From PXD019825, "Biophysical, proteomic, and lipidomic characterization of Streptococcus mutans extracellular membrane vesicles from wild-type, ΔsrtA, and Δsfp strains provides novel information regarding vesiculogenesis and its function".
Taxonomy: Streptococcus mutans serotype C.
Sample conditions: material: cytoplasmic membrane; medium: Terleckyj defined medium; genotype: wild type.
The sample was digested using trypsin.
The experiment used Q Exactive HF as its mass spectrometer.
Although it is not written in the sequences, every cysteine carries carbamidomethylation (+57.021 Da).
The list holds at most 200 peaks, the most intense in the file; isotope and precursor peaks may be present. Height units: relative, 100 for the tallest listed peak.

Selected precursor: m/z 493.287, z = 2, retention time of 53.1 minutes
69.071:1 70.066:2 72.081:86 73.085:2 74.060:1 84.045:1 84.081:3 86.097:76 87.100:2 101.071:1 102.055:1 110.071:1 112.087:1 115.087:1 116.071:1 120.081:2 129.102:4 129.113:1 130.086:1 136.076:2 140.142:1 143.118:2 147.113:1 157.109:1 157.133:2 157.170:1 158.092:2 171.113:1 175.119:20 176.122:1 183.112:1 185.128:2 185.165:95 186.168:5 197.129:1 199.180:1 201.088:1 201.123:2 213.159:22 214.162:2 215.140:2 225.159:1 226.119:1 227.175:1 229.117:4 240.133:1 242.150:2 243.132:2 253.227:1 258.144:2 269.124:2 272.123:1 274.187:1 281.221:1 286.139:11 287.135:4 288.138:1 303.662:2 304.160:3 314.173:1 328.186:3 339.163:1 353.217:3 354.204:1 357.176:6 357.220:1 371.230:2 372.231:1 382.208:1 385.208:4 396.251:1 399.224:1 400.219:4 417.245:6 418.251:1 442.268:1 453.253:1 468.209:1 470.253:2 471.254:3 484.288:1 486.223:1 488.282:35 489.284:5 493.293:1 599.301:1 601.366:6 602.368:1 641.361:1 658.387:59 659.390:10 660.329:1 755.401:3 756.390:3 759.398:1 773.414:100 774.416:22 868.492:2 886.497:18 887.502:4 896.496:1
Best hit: VLDGIALER
ID confidence: 0.99
Also possible: nothing close
Formula: C43H76N12O14; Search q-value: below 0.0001; Taxon: Streptococcus mutans; Precursor neutral mass: 984.559 Da; Residues whose order the peaks leave open: none
Peak annotations: 773.414 is y7; 185.165 is a2; 72.081 is imm V; 86.097 is imm L/I; 658.387 is y6; 488.282 is y4; 213.159 is b2; 774.416 is y7 iso1; 175.119 is y1; 886.497 is y8; 286.139 is internal-LDG; 659.390 is y6 iso1; 601.366 is y5; 417.245 is y3; 357.176 is internal-DGIA; 489.284 is y4 iso1; 186.168 is a2 iso1; 887.502 is y8 iso1; 287.135 is y2-NH3; 400.219 is y3-NH3; 385.208 is b4; 229.117 is internal-LD; 755.401 is y7-H2O; 328.186 is b3; 304.160 is y2; 471.254 is y4-NH3; 756.390 is y7-NH3; 201.123 is internal-LD-CO; 242.150 is internal-GIA; 185.128 is internal-IA; 73.085 is imm V iso1; 143.118 is internal-GI-CO; 868.492 is y8-H2O; 87.100 is imm L/I iso1; 158.092 is y1-NH3; 243.132 is internal-LE; 214.162 is b2 iso1; 157.133 is internal-IA-CO; 215.140 is internal-LE-CO; 84.045 is imm E-H2O; 112.087 is imm R-NH3; 641.361 is y6-NH3; 102.055 is imm E; 602.368 is y5 iso1; 399.224 is internal-LDGI; 176.122 is y1 iso1; 157.109 is y1-H2O; 171.113 is internal-GI; 129.113 is imm R; 314.173 is internal-ALE; 418.251 is y3 iso1; 288.138 is y2-NH3 iso1